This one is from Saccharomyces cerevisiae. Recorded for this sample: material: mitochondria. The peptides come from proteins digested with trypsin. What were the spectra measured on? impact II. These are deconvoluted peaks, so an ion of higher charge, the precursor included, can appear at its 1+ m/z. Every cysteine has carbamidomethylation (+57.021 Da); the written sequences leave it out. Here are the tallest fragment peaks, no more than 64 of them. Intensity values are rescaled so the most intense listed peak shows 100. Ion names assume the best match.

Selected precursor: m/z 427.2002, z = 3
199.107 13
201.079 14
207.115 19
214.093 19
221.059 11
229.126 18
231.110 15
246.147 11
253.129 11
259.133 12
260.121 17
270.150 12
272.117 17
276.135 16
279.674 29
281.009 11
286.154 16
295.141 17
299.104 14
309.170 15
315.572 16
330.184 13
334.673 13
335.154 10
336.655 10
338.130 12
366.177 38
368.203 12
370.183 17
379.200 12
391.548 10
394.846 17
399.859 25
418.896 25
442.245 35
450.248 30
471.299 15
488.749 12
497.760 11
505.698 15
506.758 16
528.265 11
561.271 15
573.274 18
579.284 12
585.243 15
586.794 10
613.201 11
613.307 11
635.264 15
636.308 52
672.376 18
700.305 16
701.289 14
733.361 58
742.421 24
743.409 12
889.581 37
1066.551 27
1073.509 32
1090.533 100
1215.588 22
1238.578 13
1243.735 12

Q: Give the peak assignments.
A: y9 = 1090.533, y6 = 733.361, y5 = 636.308, y9-NH3 = 1073.509, y3 = 450.248, y2-NH3 = 286.154, y4-H2O = 561.271, y4 = 579.284, y8²⁺ = 488.749

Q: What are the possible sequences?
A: (+42.01)-M(+15.99)NRSPGEFQR - 99%

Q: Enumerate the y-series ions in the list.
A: y3, y4, y5, y6, y8 and y9.

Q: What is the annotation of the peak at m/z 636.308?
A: m/z 636.308 is assigned as y5, that is, the last 5 residues (GEFQR), charge 1+.

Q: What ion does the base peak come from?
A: m/z 1090.533 corresponds to y9, i.e. the last 9 residues (NRSPGEFQR), charge 1+.